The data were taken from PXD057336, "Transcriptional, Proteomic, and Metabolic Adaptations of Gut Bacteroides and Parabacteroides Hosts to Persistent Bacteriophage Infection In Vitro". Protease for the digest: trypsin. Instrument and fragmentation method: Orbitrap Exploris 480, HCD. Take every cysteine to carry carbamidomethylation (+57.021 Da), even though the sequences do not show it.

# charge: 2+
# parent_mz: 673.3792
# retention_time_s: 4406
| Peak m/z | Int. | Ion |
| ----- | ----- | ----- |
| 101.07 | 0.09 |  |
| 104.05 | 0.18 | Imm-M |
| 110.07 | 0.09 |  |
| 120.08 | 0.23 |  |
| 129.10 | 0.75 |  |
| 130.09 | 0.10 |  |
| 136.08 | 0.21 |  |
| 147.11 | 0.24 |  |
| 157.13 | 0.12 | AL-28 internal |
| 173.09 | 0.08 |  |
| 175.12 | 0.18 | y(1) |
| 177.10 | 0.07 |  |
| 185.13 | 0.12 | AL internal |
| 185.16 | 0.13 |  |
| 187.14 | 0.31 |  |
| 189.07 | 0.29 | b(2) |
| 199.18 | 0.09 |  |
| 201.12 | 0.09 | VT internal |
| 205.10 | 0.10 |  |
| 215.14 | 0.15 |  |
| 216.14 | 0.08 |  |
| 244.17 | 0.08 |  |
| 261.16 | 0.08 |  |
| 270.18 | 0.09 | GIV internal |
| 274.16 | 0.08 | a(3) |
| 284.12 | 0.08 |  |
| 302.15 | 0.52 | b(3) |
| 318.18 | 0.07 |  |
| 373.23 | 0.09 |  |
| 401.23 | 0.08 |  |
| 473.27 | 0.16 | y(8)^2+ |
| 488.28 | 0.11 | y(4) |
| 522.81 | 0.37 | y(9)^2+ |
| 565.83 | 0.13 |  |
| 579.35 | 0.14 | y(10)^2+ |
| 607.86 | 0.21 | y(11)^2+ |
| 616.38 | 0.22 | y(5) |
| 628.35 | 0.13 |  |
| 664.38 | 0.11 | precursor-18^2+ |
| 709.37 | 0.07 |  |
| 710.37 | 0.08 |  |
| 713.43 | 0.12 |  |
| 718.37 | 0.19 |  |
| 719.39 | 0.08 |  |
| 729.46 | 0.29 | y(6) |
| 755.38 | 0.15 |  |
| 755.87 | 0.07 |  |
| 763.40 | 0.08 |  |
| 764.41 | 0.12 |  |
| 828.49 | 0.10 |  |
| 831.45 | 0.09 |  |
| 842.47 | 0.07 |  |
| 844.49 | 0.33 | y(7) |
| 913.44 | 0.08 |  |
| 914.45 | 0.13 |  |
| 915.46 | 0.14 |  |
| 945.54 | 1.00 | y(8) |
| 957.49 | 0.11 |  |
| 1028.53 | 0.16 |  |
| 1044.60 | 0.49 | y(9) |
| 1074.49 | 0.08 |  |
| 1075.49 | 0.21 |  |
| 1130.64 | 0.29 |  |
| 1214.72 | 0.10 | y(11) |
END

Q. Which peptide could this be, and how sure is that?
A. MGIVTDIKEALR (99%)

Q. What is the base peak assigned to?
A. m/z: 945.54 | Ion: y(8) | Description: the last 8 residues (TDIKEALR), charge 1+